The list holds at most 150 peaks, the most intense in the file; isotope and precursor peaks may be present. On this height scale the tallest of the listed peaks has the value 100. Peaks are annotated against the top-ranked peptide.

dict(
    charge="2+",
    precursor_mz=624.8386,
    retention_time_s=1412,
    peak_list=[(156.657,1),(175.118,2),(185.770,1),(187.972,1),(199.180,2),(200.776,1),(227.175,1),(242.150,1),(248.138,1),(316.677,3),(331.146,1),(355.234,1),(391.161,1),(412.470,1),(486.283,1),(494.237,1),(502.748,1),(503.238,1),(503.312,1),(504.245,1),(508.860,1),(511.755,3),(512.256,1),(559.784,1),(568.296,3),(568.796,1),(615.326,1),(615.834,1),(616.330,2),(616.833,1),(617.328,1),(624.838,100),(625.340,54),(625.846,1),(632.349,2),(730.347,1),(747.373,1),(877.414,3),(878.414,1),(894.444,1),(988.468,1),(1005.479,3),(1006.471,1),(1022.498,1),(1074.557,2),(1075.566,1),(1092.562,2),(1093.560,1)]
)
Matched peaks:
mz,ion
175.118,y1 +R
632.349,y5
316.677,y5(2+)
747.373,y6 +D
894.444,y7 +F
1022.498,y8 +Q
511.755,y8(2+)
568.296,y9(2+) +L
227.175,b2 +IL
355.234,b3 +Q
1074.557,b9
486.283,y4-NH3
615.326,y5-NH3
730.347,y6-NH3
877.414,y7-NH3
1005.479,y8-NH3
502.748,y8-H2O(2+)
503.238,y8-NH3(2+)
559.784,y9-NH3(2+)
199.180,a2
615.834,parent-H2O(2+)
616.330,parent-NH3(2+)
624.838,parent(2+)
242.150,internal LQ
391.161,internal QFD
504.245,internal LQFD
512.256,y8(2+)+i
568.796,y9(2+)+i
616.833,parent-NH3(2+)+i
625.340,parent(2+)+i
625.846,parent(2+)+2i
878.414,y7-NH3+i
1075.566,b9+i
Best candidate: ILQFDETARR
Reliability: near certain
PTMs: none | Chemical formula: C54H89N17O17 | Observed mass: 1247.663 Da

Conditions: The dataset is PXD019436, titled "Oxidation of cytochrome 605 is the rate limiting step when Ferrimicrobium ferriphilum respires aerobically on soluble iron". The analysed material came from Ferrimicrobium acidiphilum DSM 19497. Conditions of this sample: strain: DSM 19497; material: cells. Peptides were generated by digestion with trypsin. Spectra were recorded on Orbitrap Fusion using HCD fragmentation.